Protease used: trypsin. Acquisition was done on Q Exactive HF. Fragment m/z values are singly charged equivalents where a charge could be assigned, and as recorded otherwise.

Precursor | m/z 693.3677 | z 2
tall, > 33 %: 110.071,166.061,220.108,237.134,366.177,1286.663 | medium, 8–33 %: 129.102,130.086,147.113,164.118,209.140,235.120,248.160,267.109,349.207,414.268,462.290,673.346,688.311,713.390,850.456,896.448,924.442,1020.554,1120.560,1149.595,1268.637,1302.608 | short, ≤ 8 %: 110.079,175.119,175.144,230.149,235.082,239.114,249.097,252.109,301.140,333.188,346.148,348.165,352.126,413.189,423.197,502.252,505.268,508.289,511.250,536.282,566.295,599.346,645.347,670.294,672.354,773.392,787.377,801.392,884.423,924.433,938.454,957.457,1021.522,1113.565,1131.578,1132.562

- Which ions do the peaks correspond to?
  y1 (147.11), y2 (248.16), y3 (349.21), y4 (462.29), y5 (599.35), y6 (713.39), y7 (850.46), y9 (1020.55), y10 (1149.60), y11 (1286.66), b2 (237.13), b3 (366.18), b4 (423.20), b5 (536.28), b6 (673.35), b7 (787.38), b8 (924.44), y1-H2O (129.10), y1-NH3 (130.09), y2-H2O (230.15), y10-H2O (1131.58), y10-NH3 (1132.56), y10-H2O(2+) (566.30), y11-H2O (1268.64), b3-H2O (348.17), b10-H2O (1120.56), a2 (209.14), a5 (508.29), a6 (645.35), a8 (896.45), internal-HE-CO (239.11), internal-HE-H2O (249.10), internal-HN (252.11), internal-HE (267.11), internal-LHNH (502.25), H immonium (110.07)

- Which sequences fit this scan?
  VHEGLHNHLTTK
ID confidence: secure, 99%

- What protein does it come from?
  Ig-like domain-containing protein (Q9D8L4), residues 454 to 465; number of other genes with the same peptide: 3.

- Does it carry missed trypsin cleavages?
  There are none.

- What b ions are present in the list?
  b2, b3, b4, b5, b6, b7 and b8.